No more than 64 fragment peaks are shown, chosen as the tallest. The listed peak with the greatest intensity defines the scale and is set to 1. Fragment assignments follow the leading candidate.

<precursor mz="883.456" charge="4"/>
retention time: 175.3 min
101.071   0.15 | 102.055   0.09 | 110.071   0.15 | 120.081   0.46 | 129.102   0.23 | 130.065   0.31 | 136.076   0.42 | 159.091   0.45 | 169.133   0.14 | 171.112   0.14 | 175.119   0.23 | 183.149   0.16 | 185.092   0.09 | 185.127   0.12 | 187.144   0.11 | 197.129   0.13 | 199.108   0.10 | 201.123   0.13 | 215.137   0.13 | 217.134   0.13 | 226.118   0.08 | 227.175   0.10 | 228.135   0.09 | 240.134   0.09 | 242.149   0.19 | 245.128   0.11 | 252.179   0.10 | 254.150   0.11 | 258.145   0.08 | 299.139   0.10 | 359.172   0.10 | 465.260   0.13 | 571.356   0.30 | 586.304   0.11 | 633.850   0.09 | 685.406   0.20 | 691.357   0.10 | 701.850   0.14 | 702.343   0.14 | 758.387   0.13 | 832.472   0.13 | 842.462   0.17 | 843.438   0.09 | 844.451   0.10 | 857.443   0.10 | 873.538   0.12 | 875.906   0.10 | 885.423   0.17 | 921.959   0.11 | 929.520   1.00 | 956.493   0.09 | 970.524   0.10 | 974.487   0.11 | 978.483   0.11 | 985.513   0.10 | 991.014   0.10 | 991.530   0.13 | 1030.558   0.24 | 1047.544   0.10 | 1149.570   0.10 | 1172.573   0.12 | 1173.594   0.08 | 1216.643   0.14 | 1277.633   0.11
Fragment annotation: y1 +R 175.119 | y5 571.356 | y6 +N 685.406 | y7 +F 832.472 | y8 +P 929.520 | y8²⁺ 465.260 | y9 +T 1030.558 | y10 +W 1216.643 | b7 758.387 | b8 +V 857.443 | b9 +I 970.524 | b11 +SD 1172.573 | b13²⁺ +TE 701.850 | b17²⁺ 921.959 | b22-NH3²⁺ 1149.570 | PV-CO internal 169.133 | TP-CO internal 171.112 | AL internal 185.127 | PV internal 197.129 | TP internal 199.108 | IS internal 201.123 | PF-CO internal 217.134 | LQ internal 242.149 | PF internal 245.128 | PFN internal 359.172 | imm. Q 101.071 | imm. E 102.055 | imm. F 120.081 | imm. W 159.091
Peptide call: VDKDRSGVISDTELQQALSNGTWTPFNPVTVR - strong, 90%
Modified residues: none
Theoretical neutral mass: 3529.7801 Da
Matched intensity: 56%
Cleavages seen: 13 of 31
From protein: Programmed cell death protein 6 (PDCD6, O75340)
Residues the ladder does not order: V1-G7, S10-D11, T12-E13, L14-A17, L18-T22, P28-V31

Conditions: Derived from Homo sapiens. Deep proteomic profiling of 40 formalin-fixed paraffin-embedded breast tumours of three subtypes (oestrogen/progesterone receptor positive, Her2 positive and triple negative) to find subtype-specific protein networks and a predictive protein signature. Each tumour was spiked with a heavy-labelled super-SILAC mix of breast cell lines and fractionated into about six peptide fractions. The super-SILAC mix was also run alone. Experimental condition: material: breast tumour tissue (FFPE) spiked with super-SILAC mix. The peptides result from digestion with trypsin. Fragment ions were generated by HCD.